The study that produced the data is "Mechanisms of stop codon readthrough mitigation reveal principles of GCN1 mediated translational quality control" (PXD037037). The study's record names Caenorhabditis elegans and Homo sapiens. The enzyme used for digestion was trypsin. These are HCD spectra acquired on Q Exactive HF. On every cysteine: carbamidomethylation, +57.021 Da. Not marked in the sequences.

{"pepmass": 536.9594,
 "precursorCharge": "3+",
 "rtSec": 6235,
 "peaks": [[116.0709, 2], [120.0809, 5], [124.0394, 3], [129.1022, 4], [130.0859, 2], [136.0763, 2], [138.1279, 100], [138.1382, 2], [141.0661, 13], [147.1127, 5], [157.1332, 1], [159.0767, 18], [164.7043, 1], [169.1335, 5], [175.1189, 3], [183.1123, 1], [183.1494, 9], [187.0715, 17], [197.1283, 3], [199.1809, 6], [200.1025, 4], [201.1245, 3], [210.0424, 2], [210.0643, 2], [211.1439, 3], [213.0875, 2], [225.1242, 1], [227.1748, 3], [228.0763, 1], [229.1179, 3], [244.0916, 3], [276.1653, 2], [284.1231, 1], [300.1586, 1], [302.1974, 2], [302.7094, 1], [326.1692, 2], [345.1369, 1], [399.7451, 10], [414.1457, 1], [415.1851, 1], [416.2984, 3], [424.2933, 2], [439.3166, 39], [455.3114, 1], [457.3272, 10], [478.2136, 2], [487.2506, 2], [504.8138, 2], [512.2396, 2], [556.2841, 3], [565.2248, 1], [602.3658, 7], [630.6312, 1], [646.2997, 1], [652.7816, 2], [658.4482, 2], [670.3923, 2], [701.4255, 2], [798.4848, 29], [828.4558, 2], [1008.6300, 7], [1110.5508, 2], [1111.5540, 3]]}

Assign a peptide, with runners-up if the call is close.
GEGELDPIPVADRLK, 99%

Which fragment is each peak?
147.11 (y1); 416.30 (y3); 602.37 (y5); 701.43 (y6); 798.48 (y7); 399.75 (y7^2); 1008.63 (y9); 504.81 (y9^2); 187.07 (b2); 244.09 (b3); 129.10 (y1-H2O); 130.09 (y1-NH3); 159.08 (a2); 326.17 (internal-LDP); 415.19 (internal-GELD)

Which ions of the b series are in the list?
b2 and b3.

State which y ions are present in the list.
y1, y3, y5, y6, y7 and y9.

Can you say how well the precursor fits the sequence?
The m/z calculates to 536.9579, so the error is +2.8 ppm.